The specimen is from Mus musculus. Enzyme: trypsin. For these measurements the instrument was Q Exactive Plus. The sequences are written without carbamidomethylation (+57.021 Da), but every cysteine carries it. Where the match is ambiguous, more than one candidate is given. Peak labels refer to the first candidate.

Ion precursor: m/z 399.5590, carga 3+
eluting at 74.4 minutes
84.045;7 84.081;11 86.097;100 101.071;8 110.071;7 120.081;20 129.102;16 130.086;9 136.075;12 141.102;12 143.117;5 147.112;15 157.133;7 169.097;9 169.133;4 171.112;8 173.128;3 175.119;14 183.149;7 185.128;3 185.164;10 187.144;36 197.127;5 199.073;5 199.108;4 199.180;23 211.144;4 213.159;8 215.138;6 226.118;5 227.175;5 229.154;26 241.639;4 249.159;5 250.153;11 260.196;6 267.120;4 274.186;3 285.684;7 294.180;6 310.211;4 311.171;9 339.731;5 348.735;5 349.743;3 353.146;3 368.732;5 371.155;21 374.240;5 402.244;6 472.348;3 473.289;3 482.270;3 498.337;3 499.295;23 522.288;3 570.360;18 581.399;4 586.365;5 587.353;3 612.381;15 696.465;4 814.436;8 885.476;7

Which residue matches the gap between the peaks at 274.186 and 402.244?
The residue mass of glutamine (Q) is 128.059, which matches the gap of 128.058.

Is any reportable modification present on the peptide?
No modifications to list.

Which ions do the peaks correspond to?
{"y1": 175.12, "y2": 274.19, "y3": 402.24, "y4": 499.30, "y4(2+)": 250.15, "y5": 612.38, "y7": 814.44, "y8": 885.48, "b2": 215.14, "y4-17": 482.27, "y4-17(2+)": 241.64, "b2-18": 197.13, "b3-18": 294.18, "a2": 187.14, "int. PASD": 371.16, "imm(Q-17)": 84.05, "imm(L/I)": 86.10, "imm(Q)": 101.07}

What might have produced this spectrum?
TIPASDLPQVR (confidence 99%)

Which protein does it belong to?
Unconventional myosin-Id (Myo1d, Q5SYD0), residues 791 to 801.